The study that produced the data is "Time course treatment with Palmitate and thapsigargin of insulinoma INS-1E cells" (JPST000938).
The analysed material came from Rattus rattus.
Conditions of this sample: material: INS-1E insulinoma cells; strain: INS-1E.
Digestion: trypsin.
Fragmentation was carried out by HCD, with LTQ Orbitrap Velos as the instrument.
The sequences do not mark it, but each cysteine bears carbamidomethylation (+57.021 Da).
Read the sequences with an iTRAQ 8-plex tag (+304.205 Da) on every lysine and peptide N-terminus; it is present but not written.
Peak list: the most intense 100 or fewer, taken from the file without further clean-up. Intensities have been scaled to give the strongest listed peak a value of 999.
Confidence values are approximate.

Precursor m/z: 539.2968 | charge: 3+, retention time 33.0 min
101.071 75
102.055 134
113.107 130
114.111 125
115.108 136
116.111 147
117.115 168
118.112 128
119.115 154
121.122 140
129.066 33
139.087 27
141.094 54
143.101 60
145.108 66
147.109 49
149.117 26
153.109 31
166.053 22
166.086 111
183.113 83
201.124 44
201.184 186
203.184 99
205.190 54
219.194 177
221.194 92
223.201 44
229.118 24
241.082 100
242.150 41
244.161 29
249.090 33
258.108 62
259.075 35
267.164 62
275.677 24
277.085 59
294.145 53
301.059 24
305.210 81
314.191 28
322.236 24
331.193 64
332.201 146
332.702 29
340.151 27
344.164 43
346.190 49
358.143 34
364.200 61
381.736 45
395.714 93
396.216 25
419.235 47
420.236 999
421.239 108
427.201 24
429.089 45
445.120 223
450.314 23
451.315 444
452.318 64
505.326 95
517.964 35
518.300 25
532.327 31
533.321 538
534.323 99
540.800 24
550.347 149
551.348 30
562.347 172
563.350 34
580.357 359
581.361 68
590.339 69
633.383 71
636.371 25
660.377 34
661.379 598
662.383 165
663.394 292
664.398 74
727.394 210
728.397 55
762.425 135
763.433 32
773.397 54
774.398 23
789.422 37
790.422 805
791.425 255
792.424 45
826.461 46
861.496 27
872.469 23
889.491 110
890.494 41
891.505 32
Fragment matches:
mz,ion
451.315,y1 +K
580.357,y2 +E
727.394,y3 +M[Oxidation]
364.200,y3++
826.461,y4 +V
420.236,b1 +D
533.321,b2 +L
661.379,b3 +Q
790.422,b4 +E
889.491,b5 +V
562.347,y2-H2O
663.394,y3-CH4SO
332.201,y3-CH4SO++
891.505,y5-CH4SO
773.397,b4-NH3
872.469,b5-NH3
505.326,a2
633.383,a3
762.425,a4
861.496,a5
517.964,precursor-CH4SO+++
201.124,EV-CO internal
229.118,EV internal
242.150,LQ internal
249.090,M[Oxidation]E-CO internal
258.108,QE internal
259.075,M[Oxidation]E-H2O internal
277.085,M[Oxidation]E internal
101.071,Q immonium
102.055,E immonium
305.210,cleaved tag
113.107,reporter
114.111,reporter
115.108,reporter
116.111,reporter
117.115,reporter
118.112,reporter
119.115,reporter
121.122,reporter
332.702,y3-CH4SO++ M+1
421.239,b1 M+1
452.318,y1 M+1
518.300,precursor-CH4SO+++ M+1
534.323,b2 M+1
563.350,y2-H2O M+1
581.361,y2 M+1
662.383,b3 M+1
664.398,y3-CH4SO M+1
728.397,y3 M+1
763.433,a4 M+1
774.398,b4-NH3 M+1
791.425,b4 M+1
792.424,b4 M+2
890.494,b5 M+1
Putative peptide: DLQEVM[Oxidation]EK - 95%
PTMs: oxidation on M6; Chemical formula: C55[13C]14H118N16[15N]2O23S; Calculated mass: 1614.8748 Da; Share of listed intensity explained: 75%; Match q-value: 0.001; From protein: mRNA export factor GLE1 (Gle1, Q4KLN4); Residues the ladder does not order: none